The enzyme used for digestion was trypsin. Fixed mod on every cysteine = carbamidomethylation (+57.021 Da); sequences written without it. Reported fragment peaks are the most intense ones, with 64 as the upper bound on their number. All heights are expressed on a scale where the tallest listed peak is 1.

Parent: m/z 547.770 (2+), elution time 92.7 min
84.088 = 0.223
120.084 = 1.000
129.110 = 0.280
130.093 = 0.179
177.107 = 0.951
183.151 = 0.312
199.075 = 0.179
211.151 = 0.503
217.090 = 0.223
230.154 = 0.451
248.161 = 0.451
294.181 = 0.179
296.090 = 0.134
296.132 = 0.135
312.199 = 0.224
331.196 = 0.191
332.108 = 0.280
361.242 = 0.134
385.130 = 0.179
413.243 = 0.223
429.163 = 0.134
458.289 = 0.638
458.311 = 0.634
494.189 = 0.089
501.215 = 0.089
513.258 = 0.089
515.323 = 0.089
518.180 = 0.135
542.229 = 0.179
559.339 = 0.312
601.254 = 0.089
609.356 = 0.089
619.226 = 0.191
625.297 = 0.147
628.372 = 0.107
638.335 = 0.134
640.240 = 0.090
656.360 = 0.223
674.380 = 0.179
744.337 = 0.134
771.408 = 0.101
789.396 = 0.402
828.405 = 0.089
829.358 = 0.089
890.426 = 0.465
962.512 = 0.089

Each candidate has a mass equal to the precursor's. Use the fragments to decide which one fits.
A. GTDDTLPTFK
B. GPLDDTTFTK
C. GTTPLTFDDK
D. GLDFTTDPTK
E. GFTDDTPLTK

It is E, GFTDDTPLTK. How many b and y ions match? 1 for A, 1 for B, 0 for C, 1 for D and 6 for E.

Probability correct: 0.99
Peaks accounted for: 458.289 -> y4; 890.426 -> y8; 230.154 -> y2-H2O; 248.161 -> y2; 789.396 -> y7; 559.339 -> y5; 332.108 -> internal-TDD; 656.360 -> y6-H2O; 619.226 -> b6-H2O; 674.380 -> y6; 518.180 -> b5-H2O; 361.242 -> y3; 429.163 -> internal-DDTP; 829.358 -> b8-H2O